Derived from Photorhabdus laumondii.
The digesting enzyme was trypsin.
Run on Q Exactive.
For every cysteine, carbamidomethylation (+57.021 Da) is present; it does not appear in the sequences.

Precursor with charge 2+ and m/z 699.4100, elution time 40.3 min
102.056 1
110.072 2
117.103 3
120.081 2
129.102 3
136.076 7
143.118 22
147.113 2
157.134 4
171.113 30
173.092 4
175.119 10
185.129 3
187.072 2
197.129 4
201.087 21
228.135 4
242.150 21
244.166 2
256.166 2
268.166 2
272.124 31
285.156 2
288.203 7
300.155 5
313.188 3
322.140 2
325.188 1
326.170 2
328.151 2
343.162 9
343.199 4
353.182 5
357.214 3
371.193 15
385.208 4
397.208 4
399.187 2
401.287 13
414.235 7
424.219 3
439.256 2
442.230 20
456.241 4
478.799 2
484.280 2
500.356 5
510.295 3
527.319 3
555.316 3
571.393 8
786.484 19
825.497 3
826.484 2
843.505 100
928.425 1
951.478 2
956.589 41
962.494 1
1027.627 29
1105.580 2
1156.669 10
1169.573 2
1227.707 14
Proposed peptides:
1. AVAEAIGSQAVIIR (prob. 0.99)
Mods: none
Chemical formula: C61H108N18O19
Theoretical neutral mass: 1396.8038 Da
Cleavages seen: 11 of 13
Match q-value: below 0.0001
Taxon: Photorhabdus laumondii
Neutral mass: 1396.805 Da
Ion assignments: y(8) 843.505, y(9) 956.589, internal-AEA 272.124, b(2) 171.113, y(10) 1027.627, a(2) 143.118, internal-AE 201.087, b(3) 242.150, b(5) 442.230, y(7) 786.484, b(4) 371.193, y(12) 1227.707, y(3) 401.287, y(11) 1156.669, y(1) 175.119, y(5) 571.393, a(5) 414.235, y(2) 288.203, b(4)-18 353.182, y(4) 500.356, internal-VAE 300.155, internal-AE-28 173.092, a(4) 343.199, internal-AI-28 157.134, internal-AEAI 385.208, b(5)-18 424.219, b(6) 555.316, internal-AI 185.129, y(8)-18 825.497, a(6) 527.319, y(8)-17 826.484, y(9)^2+ 478.799, E immonium 102.056